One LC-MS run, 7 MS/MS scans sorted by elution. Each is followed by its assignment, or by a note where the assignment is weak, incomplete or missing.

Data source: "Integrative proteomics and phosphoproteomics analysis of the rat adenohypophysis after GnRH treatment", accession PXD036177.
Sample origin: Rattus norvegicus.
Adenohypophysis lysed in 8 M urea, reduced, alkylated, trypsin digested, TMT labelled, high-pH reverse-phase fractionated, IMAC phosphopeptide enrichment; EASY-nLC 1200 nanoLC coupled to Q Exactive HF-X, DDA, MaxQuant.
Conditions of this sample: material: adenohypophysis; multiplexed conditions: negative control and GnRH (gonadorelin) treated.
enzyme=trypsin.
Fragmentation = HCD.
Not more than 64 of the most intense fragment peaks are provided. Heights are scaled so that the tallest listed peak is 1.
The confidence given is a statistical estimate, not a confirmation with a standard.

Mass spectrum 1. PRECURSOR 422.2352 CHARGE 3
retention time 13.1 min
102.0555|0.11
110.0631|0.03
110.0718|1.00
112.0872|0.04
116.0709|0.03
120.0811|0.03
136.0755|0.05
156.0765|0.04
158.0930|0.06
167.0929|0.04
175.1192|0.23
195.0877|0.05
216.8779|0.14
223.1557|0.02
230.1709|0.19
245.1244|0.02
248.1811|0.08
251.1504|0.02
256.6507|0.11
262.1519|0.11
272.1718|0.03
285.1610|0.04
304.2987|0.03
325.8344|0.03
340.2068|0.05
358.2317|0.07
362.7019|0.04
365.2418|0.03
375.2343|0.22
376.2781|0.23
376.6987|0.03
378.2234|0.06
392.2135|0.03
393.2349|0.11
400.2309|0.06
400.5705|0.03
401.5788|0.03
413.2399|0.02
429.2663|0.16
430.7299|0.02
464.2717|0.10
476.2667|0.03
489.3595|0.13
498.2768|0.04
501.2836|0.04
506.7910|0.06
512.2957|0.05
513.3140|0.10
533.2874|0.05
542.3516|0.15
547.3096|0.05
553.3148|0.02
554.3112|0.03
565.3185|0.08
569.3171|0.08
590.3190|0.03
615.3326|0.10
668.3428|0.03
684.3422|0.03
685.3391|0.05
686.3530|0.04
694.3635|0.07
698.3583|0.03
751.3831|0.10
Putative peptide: [TMT6plex]-YATEGHLSR isolated at M+2, probability 0.90
Modified residues: a TMT 6/10/11-plex tag on the N-terminus | Chemical formula: C52[13C]4H88N15[15N]O17 | Backbone bonds with an ion: 8 of 8 | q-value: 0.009 | From protein: Transmembrane 4 L six family member 1 (Tm4sf1, A0A8I5ZZ30) | Location: 37-45 | Observed mass: 1263.684 Da (M+2 peak) | Stretches of unproven order: none
Peak annotations:
175.1192 y(1)
262.1519 y(2)
375.2343 y(3)
512.2957 y(4)
256.6507 y(4)^2+
569.3171 y(5)
285.1610 y(5)^2+
698.3583 y(6)
393.2349 b(1)
464.2717 b(2)
565.3185 b(3)
694.3635 b(4)
751.3831 b(5)
158.0930 y(1)-NH3
245.1244 y(2)-NH3
547.3096 b(3)-H2O
365.2418 a(1)
167.0929 internal GH-CO
195.0877 internal GH
223.1557 internal HL-CO
251.1504 internal HL
102.0555 Imm-E
110.0718 Imm-H
112.0872 Imm-R-NH3
136.0755 Imm-Y
230.1709 tag ion

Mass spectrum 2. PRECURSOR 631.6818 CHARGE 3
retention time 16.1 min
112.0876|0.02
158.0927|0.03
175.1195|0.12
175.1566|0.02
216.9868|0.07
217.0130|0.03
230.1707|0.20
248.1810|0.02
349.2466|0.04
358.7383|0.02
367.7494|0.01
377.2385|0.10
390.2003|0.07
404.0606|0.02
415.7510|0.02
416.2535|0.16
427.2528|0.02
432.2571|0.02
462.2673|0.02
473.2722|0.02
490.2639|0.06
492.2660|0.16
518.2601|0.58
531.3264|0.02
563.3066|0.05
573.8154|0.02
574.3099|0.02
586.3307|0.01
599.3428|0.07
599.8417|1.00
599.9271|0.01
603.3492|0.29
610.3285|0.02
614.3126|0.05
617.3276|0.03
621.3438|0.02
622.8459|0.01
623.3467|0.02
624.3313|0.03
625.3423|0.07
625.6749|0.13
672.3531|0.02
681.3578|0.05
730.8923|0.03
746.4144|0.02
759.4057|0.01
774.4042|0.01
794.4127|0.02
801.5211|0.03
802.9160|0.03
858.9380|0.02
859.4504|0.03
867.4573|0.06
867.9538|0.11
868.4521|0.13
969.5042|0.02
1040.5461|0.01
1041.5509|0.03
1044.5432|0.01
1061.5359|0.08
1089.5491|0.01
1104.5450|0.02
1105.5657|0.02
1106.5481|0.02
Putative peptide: [TMT6plex]-K[TMT6plex]EDNSNSQVSGLR isolated at M+1, probability 0.99
Modified residues: a TMT 6/10/11-plex tag on the N-terminus and a TMT 6/10/11-plex tag on K1 | Chemical formula: C72[13C]8H136N22[15N]2O28 | Backbone bonds with an ion: 10 of 12 | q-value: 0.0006 | From protein: EF-hand calcium binding domain 14 (Efcab14, A0A8I5ZLM3) | Location: 350-362 | Observed mass: 1892.024 Da (M+1 peak) | Stretches of unproven order: K1-E2, S5-N6
Peak annotations:
175.1195 y(1)
432.2571 y(4)
531.3264 y(5)
746.4144 y(7)
1061.5359 y(10)
358.7383 b(2)^2+
416.2535 b(3)^2+
473.2722 b(4)^2+
573.8154 b(6)^2+
617.3276 b(7)^2+
681.3578 b(8)^2+
730.8923 b(9)^2+
774.4042 b(10)^2+
802.9160 b(11)^2+
859.4504 b(12)^2+
158.0927 y(1)-NH3
672.3531 b(8)-H2O^2+
794.4127 b(11)-NH3^2+
625.3423 parent-H2O^3+
625.6749 parent-NH3^3+
112.0876 Imm-R-NH3
230.1707 tag ion

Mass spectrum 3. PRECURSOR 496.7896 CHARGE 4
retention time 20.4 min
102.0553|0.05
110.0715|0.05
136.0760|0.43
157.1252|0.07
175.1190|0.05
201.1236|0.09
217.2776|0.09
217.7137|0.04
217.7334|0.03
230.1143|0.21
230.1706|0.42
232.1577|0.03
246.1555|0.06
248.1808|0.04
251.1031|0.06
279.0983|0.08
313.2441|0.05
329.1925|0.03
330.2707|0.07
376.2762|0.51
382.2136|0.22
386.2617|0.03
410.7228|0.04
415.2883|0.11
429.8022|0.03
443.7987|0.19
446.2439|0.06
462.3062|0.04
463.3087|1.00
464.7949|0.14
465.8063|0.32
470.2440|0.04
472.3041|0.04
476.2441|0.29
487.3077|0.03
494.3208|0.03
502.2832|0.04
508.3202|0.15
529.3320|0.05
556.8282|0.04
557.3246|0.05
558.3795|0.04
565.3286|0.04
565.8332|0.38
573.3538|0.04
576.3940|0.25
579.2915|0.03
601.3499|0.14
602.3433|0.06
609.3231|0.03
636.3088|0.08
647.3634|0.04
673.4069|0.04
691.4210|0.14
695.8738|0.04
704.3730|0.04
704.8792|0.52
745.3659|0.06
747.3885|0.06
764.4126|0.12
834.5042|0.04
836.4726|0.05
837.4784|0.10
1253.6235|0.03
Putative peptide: [TMT6plex]-KGNK[TMT6plex]EDYDLSK[TMT6plex], probability 0.75; K[TMT6plex]GNK[TMT6plex]EDYDLSK[TMT6plex], probability 0.25
From protein: Secretogranin-3 (Scg3, P47868) | Location: 428-438 | Observed mass: 1983.129 Da
Peak annotations, assuming the first:
376.2762 y(1)
463.3087 y(2)
232.1577 y(2)^2+
576.3940 y(3)
691.4210 y(4)
415.2883 b(2)
529.3320 b(3)
443.7987 b(4)^2+
508.3202 b(5)^2+
565.8332 b(6)^2+
647.3634 b(7)^2+
704.8792 b(8)^2+
558.3795 y(3)-H2O
673.4069 y(4)-H2O
836.4726 y(5)-H2O
556.8282 b(6)-H2O^2+
557.3246 b(6)-NH3^2+
695.8738 b(8)-H2O^2+
330.2707 a(1)
201.1236 internal LS
251.1031 internal DY-CO
279.0983 internal DY
487.3077 internal K[TMT6plex]E
601.3499 internal NK[TMT6plex]E
102.0553 Imm-E
136.0760 Imm-Y
230.1706 tag ion

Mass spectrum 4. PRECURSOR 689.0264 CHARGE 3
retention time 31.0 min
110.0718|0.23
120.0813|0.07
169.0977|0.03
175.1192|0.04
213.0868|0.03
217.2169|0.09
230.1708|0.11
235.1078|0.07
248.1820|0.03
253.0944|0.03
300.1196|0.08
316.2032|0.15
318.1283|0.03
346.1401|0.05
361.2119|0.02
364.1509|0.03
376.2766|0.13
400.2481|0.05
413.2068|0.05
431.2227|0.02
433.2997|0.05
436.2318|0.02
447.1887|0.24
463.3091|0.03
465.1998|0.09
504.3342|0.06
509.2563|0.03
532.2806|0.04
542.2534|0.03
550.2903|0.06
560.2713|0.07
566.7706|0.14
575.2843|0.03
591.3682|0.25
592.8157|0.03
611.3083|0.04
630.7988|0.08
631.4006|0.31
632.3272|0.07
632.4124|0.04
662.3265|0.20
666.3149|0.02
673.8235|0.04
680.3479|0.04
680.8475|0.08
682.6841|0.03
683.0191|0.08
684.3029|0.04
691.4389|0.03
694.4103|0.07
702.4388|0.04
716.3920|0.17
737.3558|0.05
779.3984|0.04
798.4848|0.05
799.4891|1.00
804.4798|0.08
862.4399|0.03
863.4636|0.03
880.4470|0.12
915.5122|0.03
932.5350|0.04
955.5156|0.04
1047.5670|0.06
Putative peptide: [TMT6plex]-MVGDFTHDQNVSQK[TMT6plex] isolated at M+1, probability 0.99
Modified residues: a TMT 6/10/11-plex tag on the N-terminus and a TMT 6/10/11-plex tag on K14 | Chemical formula: C83[13C]8H144N22[15N]2O28S | Backbone bonds with an ion: 10 of 13 | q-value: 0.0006 | From protein: Nucleoporin 205 (Nup205, A0A8I5ZJ67) | Location: 974-987 | Observed mass: 2064.057 Da (M+1 peak) | Stretches of unproven order: V2-D4, N10-V11
Peak annotations:
376.2766 y(1)
504.3342 y(2)
591.3682 y(3)
804.4798 y(5)
932.5350 y(6)
1047.5670 y(7)
592.8157 y(8)^2+
361.2119 b(1)
632.3272 b(4)
779.3984 b(5)
880.4470 b(6)
509.2563 b(7)^2+
566.7706 b(8)^2+
630.7988 b(9)^2+
737.3558 b(11)^2+
915.5122 y(6)-NH3
862.4399 b(6)-H2O
682.6841 parent-H2O^3+
683.0191 parent-NH3^3+
346.1401 internal DFT-H2O
364.1509 internal DFT
110.0718 Imm-H
120.0813 Imm-F
230.1708 tag ion

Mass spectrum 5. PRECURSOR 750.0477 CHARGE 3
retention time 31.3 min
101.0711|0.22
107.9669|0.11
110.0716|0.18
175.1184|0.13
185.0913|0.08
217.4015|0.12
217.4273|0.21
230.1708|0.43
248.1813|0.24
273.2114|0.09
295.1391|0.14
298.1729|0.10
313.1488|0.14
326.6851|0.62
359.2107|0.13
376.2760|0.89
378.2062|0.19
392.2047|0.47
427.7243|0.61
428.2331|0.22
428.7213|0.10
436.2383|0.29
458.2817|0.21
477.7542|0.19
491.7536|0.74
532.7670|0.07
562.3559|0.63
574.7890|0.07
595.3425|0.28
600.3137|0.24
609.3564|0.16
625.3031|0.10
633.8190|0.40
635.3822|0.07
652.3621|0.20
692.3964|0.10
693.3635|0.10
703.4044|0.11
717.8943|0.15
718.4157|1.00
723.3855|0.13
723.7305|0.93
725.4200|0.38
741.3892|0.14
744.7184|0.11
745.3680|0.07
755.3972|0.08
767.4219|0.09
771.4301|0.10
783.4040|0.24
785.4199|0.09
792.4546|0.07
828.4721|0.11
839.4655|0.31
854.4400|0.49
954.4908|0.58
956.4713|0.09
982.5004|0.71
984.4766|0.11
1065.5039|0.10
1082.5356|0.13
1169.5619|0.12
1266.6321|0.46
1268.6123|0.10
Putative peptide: [TMT6plex]-EVHGMAQPSQN[Deamidated]NYWK[TMT6plex], probability 0.90; [TMT6plex]-EVHGMAQPSQNN[Deamidated]YWK[TMT6plex], probability 0.05
Modified residues: a TMT 6/10/11-plex tag on the N-terminus, deamidation on N11 and a TMT 6/10/11-plex tag on K15 | Chemical formula: C94[13C]8H152N24[15N]2O29S | Backbone bonds with an ion: 12 of 14 | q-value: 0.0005 | From protein: Stromal cell derived factor 2 (Sdf2, D4A4H5) | Location: 183-197 | Observed mass: 2247.121 Da | Stretches of unproven order: P8-Q10
Peak annotations, assuming the first:
376.2760 y(1)
562.3559 y(2)
725.4200 y(3)
839.4655 y(4)
954.4908 y(5)
1266.6321 y(8)
633.8190 y(8)^2+
359.2107 b(1)
458.2817 b(2)
595.3425 b(3)
298.1729 b(3)^2+
652.3621 b(4)
326.6851 b(4)^2+
783.4040 b(5)
392.2047 b(5)^2+
854.4400 b(6)
427.7243 b(6)^2+
982.5004 b(7)
491.7536 b(7)^2+
625.3031 y(8)-NH3^2+
574.7890 b(9)-H2O^2+
185.0913 internal PS
295.1391 internal QPS-H2O
313.1488 internal QPS
101.0711 Imm-Q
110.0716 Imm-H
230.1708 tag ion

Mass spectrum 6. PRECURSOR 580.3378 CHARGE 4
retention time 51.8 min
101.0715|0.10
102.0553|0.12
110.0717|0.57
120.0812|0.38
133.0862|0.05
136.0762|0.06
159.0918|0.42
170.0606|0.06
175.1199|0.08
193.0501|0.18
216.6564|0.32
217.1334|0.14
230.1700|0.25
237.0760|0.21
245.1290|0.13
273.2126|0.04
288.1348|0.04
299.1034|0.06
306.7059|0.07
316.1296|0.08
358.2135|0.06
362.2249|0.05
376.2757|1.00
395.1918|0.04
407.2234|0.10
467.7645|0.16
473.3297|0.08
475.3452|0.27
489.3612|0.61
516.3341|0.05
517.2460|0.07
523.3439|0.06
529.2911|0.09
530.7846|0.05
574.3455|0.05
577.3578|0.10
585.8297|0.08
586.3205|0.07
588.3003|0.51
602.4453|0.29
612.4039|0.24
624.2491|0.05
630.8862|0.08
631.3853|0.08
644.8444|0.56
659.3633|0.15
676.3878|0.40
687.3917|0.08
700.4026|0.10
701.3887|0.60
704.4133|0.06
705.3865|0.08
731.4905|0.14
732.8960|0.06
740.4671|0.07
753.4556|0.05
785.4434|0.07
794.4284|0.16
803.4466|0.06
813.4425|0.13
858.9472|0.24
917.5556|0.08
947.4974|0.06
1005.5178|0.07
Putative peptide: [TMT6plex]-FLADHPFLFFIQHVK[TMT6plex] isolated at M+1, probability 0.99
Modified residues: a TMT 6/10/11-plex tag on the N-terminus and a TMT 6/10/11-plex tag on K15 | Chemical formula: C110[13C]8H171N23[15N]2O23 | Backbone bonds with an ion: 11 of 14 | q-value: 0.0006 | From protein: Serpin B6 (Serpinb6a, A0ABK0LM84) | Location: 416-430 | Observed mass: 2317.322 Da (M+1 peak) | Stretches of unproven order: F1-D4
Peak annotations:
376.2757 y(1)
475.3452 y(2)
612.4039 y(3)
306.7059 y(3)^2+
740.4671 y(4)
574.3455 y(7)^2+
630.8862 y(8)^2+
704.4133 y(9)^2+
676.3878 b(4)
813.4425 b(5)
407.2234 b(5)^2+
529.2911 b(7)^2+
585.8297 b(8)^2+
659.3633 b(9)^2+
732.8960 b(10)^2+
362.2249 y(4)-NH3^2+
358.2135 internal PFL
101.0715 Imm-Q
110.0717 Imm-H
120.0812 Imm-F
230.1700 tag ion
631.3853 y(8)^2+ 13C

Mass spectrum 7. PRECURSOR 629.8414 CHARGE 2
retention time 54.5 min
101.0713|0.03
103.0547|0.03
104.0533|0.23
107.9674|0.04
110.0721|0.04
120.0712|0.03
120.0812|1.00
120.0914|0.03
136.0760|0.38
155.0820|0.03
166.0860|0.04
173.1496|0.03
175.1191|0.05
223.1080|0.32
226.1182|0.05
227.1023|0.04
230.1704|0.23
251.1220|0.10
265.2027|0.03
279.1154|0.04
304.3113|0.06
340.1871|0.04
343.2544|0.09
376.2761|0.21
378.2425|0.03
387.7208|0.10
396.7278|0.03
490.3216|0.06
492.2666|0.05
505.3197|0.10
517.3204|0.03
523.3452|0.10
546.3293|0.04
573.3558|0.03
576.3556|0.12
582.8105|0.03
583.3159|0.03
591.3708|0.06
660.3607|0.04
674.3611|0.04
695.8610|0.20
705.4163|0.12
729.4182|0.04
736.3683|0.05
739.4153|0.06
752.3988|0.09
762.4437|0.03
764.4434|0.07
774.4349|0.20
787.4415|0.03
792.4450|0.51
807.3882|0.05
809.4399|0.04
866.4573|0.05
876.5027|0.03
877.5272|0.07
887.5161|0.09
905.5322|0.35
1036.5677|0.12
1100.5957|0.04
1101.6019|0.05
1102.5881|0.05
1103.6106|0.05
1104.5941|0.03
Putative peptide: [TMT6plex]-IFTNSLMFG, probability 0.99
Modified residues: a TMT 6/10/11-plex tag on the N-terminus | Chemical formula: C56[13C]4H92N11[15N]O15S | Backbone bonds with an ion: 7 of 8 | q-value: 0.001 | From protein: Somatotropin (Gh1, P01244) | Location: 121-129 | Observed mass: 1257.668 Da | Stretches of unproven order: F8-G9
Peak annotations:
223.1080 y(2)
343.2544 b(1)
490.3216 b(2)
591.3708 b(3)
705.4163 b(4)
792.4450 b(5)
905.5322 b(6)
1036.5677 b(7)
573.3558 b(3)-H2O
774.4349 b(5)-H2O
887.5161 b(6)-H2O
251.1220 internal MF-CO
279.1154 internal MF
104.0533 Imm-M
120.0812 Imm-F
230.1704 tag ion